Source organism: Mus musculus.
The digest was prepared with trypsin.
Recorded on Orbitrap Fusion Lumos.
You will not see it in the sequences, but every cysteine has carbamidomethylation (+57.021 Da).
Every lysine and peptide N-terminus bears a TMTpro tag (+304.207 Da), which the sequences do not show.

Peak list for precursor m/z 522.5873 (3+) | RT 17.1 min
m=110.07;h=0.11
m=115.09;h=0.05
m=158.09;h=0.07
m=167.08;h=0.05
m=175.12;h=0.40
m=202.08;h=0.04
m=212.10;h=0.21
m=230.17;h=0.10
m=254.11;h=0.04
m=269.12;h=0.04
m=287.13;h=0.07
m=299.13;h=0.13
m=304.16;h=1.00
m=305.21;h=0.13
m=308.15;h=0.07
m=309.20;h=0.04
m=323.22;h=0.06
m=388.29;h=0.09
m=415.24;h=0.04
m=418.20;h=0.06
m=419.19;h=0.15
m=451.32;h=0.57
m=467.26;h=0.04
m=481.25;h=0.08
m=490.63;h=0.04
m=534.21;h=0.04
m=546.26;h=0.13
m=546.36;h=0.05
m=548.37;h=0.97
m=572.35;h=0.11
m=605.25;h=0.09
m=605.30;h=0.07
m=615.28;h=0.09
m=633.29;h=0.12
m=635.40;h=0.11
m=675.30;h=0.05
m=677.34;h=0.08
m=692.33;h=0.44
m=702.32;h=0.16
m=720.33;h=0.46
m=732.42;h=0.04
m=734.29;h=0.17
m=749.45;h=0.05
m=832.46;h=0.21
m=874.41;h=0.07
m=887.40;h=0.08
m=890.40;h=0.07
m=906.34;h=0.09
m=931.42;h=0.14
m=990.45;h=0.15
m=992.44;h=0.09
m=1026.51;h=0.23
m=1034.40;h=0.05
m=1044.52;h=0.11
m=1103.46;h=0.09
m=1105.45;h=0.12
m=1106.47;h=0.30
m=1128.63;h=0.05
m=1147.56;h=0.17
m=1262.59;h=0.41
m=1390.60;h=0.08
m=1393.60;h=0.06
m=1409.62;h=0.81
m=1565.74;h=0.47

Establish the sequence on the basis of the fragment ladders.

Neutral mass 1564.740 Da (precursor m/z 522.5873, 3+).

Beginning at water plus a proton (19.018), read the y ions from the C-terminus:
y1 175.12: +156.10 = R
y2 304.16: +129.04 = E
y3 419.19: +115.03 = D
y4 534.21: +115.02 = D
y5 605.25: +71.04 = A
y6 734.29: +129.04 = E
y8 906.34: +172.05 = possibly D + G
y? 1034.40: +128.06 = possibly Q, or A + G
y? 1105.45: +71.05 = A
How far from the last y ion to MH+? 460.30 = R with the terminal +304.21

The b series goes from the N-terminus, and its starting value is a proton (1.007):
b? 832.46: +831.45 = a gap (residues unknown)
b? 1147.56: +315.10 = a gap (residues unknown)
b? 1262.59: +115.03 = D
MH+ minus water minus the last b ion: 285.15 = possibly E + R, or V + W

Reading, N- to C-terminus: RA<128.06><172.05>EADDER (unresolved stretches are given as masses).

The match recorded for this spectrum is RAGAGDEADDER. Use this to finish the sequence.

The gap of 128.06 is GA, calculated 128.059.
The gap of 172.05 is GD, calculated 172.048.
The whole peptide comes to 1564.740 Da, against 1564.740 measured.

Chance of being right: 99%
Peaks accounted for: y1 +R 175.12, y2 +E 304.16, y3 +D 419.19, y4 +D 534.21, y5 +A 605.25, y6 +E 734.29, y8 +GD 906.34, y10 +GA 1034.40, y11 +A 1105.45, b6 832.46, b7 2+ +E 481.25, b9 +AD 1147.56, b10 +D 1262.59, y1-NH3 158.09, y2-NH3 287.13, b3-NH3 572.35, precursor 1565.74, cleaved tag 305.21